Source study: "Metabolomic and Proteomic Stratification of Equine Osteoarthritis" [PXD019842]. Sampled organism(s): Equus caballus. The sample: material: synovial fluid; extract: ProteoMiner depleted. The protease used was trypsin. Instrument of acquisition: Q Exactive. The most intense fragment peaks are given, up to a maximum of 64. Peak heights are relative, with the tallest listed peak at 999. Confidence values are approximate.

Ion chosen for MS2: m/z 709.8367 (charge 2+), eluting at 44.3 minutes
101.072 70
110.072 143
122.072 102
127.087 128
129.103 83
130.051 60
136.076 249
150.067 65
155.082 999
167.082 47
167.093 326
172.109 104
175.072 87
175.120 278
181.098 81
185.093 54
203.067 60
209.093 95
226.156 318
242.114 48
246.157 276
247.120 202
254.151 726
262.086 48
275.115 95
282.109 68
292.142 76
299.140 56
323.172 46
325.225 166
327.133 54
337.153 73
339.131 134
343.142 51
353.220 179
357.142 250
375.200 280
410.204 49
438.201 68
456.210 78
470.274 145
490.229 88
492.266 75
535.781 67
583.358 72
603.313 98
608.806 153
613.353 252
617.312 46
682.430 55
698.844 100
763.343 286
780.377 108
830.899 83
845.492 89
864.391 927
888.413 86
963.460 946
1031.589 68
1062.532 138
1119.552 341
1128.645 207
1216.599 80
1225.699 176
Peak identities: 175.12 is y1 | 246.16 is y2 | 375.20 is y3 | 490.23 is y4 | 603.31 is y5 | 763.34 is y6 | 864.39 is y7 | 963.46 is y8 | 1062.53 is y9 | 1119.55 is y10 | 1216.60 is y11 | 608.81 is y11(2+) | 203.07 is b2 | 357.14 is b4 | 456.21 is b5 | 282.11 is b3-H2O | 339.13 is b4-H2O | 438.20 is b5-H2O | 175.07 is a2 | 127.09 is internal PG-CO | 155.08 is internal PG | 167.08 is internal SP-H2O | 185.09 is internal SP | 242.11 is internal SPG | 254.15 is internal PGV | 262.09 is internal TC[Carbamidomethyl] | 353.22 is internal PGVV
Possible peptides:
* DSPGVVTC[Carbamidomethyl]LDEAR - confident
Modifications: carbamidomethylation on C8; Elemental formula: C57H95N17O23S; Theoretical neutral mass: 1417.6507 Da; Mass error: +5.7 ppm; Share of listed intensity explained: 62%; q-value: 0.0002